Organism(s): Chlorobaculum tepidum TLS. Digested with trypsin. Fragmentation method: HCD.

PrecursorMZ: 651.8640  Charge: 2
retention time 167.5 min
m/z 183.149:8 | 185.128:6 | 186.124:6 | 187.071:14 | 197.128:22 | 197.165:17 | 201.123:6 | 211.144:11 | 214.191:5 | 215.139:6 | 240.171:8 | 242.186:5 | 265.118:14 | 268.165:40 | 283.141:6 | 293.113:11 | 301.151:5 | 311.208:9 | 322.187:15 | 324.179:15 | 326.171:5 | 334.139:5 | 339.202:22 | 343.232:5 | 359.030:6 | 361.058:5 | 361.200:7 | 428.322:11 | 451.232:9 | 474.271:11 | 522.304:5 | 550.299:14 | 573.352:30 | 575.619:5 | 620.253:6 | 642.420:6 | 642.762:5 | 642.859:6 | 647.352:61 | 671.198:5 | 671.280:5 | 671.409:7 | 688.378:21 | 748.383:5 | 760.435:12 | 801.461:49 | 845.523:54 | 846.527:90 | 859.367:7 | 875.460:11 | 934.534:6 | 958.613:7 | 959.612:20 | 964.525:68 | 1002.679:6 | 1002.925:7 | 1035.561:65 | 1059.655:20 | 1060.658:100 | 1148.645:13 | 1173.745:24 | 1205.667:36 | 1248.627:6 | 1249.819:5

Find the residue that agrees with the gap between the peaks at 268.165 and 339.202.
The spacing of 71.037 matches alanine (A), whose residue mass is 71.037.

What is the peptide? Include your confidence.
PGLAYLDIVWR (prob. 0.99)

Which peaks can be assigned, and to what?
361.200 is y_2, 573.352 is y_4, 688.378 is y_5, 801.461 is y_6, 964.525 is y_7, 1035.561 is y_8, 1148.645 is y_9, 1205.667 is y_10, 268.165 is b_3, 339.202 is b_4, 240.171 is a_3, 311.208 is a_4, 642.859 is precursor-H2O²⁺

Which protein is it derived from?
Delta-aminolevulinic acid dehydratase (hemB, Q8KCJ0), residues 254 to 264.